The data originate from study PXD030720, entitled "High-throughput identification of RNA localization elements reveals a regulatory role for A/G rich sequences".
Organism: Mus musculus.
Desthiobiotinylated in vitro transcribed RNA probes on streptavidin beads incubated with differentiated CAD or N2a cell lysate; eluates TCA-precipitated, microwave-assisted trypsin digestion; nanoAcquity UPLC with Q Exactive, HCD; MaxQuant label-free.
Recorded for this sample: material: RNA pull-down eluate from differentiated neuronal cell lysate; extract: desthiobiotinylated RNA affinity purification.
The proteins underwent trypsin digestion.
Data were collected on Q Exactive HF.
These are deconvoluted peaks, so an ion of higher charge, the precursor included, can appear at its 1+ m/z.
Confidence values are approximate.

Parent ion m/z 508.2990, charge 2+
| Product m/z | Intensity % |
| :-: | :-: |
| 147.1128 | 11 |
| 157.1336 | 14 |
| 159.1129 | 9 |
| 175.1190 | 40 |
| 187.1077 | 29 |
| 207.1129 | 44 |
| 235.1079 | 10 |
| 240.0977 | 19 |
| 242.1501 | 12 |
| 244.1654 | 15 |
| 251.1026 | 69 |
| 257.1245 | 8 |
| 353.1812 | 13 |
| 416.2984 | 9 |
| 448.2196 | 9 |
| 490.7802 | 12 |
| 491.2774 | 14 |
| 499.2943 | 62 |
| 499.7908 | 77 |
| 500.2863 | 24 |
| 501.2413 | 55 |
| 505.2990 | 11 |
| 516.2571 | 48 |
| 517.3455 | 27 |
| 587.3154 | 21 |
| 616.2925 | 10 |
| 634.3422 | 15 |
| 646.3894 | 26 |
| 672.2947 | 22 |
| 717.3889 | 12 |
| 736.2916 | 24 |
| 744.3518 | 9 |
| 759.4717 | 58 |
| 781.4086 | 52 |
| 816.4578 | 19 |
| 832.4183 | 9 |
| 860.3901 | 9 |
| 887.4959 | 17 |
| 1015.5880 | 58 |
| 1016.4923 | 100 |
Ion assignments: 175.1190 y1 | 416.2984 y3 | 517.3455 y4 | 646.3894 y5 | 759.4717 y6 | 257.1245 b2 | 240.0977 b2-NH3 | 353.1812 b3-NH3 | 499.2943 precursor-H2O^2 | 1015.5880 precursor
Matches: {"QQLETLKR": "99%"}
Modifications: none
Explained intensity: 29%
Bond coverage: 5 of 7
Organism: Mus musculus
Measured neutral mass: 1014.583 Da
Order not fixed by the main ion series: L6-K7